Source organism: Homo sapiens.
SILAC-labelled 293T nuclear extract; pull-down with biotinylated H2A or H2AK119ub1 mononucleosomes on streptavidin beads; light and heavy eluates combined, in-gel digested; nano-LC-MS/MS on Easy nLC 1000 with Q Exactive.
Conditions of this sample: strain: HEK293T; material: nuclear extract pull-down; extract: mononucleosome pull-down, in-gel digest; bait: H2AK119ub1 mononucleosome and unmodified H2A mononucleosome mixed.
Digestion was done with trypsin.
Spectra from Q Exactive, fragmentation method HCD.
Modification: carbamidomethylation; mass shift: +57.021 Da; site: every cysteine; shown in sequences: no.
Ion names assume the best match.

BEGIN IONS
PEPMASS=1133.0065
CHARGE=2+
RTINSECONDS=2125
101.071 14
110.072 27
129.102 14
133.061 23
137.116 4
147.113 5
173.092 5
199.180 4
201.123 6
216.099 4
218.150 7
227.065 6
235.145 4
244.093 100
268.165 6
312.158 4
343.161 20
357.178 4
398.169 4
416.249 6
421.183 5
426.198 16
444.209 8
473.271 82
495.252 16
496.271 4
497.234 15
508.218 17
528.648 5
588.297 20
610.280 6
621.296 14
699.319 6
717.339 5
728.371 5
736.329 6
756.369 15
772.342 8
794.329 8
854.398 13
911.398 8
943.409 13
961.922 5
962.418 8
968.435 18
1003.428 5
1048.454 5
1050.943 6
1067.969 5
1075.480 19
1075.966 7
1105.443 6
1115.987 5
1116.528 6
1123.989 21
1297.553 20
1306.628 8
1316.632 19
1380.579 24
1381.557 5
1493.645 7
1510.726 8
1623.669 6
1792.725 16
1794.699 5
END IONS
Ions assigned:
147.11,y1 +K
218.15,y2 +A
416.25,y4 +PT
473.27,y5 +G
588.30,y6 +D
717.34,y7 +E
854.40,y8 +H
968.44,y9 +N
1105.44,y10 +D[+21.9819]
1380.58,y12 +FQ
1493.65,y13 +I
911.40,y16^2 +AQE
961.92,y17^2 +T
1075.48,y19^2 +QV
244.09,b2 +DQ
343.16,b3 +V
444.21,b4 +T
772.34,b7 +AQE
1297.55,b11
1792.73,b15
129.10,y1-H2O
201.12,y2-NH3
699.32,y7-H2O
227.07,b2-NH3
426.20,b4-H2O
497.23,b5-H2O
1050.94,b19-H2O^2
216.10,a2
1123.99,precursor-H2O^2
173.09,internal TA
101.07,Q immonium
110.07,H immonium
962.42,y17^2 M+1
First choice: DQVTAQEIFQDNHEDGPTAK + a sodium ion in place of a proton (+21.982 Da) (site open)
Certainty: 90%
Precursor neutral mass: 2263.998 Da